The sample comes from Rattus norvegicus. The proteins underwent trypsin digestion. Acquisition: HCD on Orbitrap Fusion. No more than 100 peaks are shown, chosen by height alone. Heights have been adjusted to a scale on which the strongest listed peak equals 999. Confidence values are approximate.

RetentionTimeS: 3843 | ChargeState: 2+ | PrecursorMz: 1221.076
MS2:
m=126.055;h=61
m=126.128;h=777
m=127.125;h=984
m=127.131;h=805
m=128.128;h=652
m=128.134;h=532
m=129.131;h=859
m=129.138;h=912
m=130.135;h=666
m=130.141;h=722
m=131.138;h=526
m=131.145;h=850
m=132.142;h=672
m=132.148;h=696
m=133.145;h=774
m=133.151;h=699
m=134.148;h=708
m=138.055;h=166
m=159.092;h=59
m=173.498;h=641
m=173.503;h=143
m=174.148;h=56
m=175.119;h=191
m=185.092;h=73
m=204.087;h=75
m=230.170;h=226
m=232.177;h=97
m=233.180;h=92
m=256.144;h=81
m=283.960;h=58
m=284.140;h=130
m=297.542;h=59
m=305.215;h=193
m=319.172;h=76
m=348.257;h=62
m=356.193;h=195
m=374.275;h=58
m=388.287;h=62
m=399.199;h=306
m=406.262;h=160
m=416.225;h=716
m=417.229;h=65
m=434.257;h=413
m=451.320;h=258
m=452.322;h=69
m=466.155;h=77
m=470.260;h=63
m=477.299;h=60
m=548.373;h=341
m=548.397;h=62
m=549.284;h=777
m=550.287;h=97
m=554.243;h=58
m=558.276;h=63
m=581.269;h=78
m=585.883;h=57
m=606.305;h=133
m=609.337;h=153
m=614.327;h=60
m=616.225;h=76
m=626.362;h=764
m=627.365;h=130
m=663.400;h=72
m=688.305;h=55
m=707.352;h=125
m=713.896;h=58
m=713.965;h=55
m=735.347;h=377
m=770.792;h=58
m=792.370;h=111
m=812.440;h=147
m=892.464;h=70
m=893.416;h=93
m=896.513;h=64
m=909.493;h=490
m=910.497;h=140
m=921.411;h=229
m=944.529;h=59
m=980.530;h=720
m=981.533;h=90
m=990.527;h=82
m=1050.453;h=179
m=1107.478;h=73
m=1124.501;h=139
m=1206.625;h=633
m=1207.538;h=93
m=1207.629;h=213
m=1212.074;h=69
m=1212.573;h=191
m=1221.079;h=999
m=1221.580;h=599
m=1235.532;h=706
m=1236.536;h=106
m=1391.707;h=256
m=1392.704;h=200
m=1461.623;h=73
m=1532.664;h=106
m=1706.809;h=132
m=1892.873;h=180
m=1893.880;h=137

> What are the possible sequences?
* (tmtpro)-EDGEGEEGQPEAPWPLPSGR (0.99)

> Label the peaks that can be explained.
126.128 reporter ion; 127.125 reporter ion; 127.131 reporter ion; 128.128 reporter ion; 128.134 reporter ion; 129.131 reporter ion; 129.138 reporter ion; 130.135 reporter ion; 130.141 reporter ion; 131.138 reporter ion; 131.145 reporter ion; 132.142 reporter ion; 132.148 reporter ion; 133.145 reporter ion; 133.151 reporter ion; 134.148 reporter ion; 159.092 immonium W; 175.119 y(1); 185.092 internal PS; 256.144 internal PW-28; 284.140 internal PW; 305.215 cleaved tag; 319.172 y(3); 399.199 y(4)-17; 406.262 a(1); 416.225 y(4); 417.229 y(4) isotope; 434.257 b(1); 549.284 b(2); 550.287 b(2) isotope; 581.269 internal PEAPW; 606.305 b(3); 609.337 y(6)-17; 626.362 y(6); 627.365 y(6) isotope; 707.352 a(4); 735.347 b(4); 792.370 b(5); 812.440 y(7); 892.464 y(8)-17; 893.416 a(6); 909.493 y(8); 910.497 y(8) isotope; 921.411 b(6); 980.530 y(9); 981.533 y(9) isotope; 1050.453 b(7); 1107.478 b(8); 1206.625 y(11); 1207.538 a(9); 1207.629 y(11) isotope; 1212.074 p-18^2; 1212.573 p-17^2; 1221.079 p^2; 1221.580 p^2 isotope; 1235.532 b(9); 1236.536 b(9) isotope; 1391.707 y(13); 1392.704 y(13) isotope; 1461.623 b(11); 1532.664 b(12); 1706.809 y(16); 1892.873 y(18); 1893.880 y(18) isotope

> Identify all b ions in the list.
b1, b2, b3, b4, b5, b6, b7, b8, b9, b11 and b12.

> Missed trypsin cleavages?
No, none.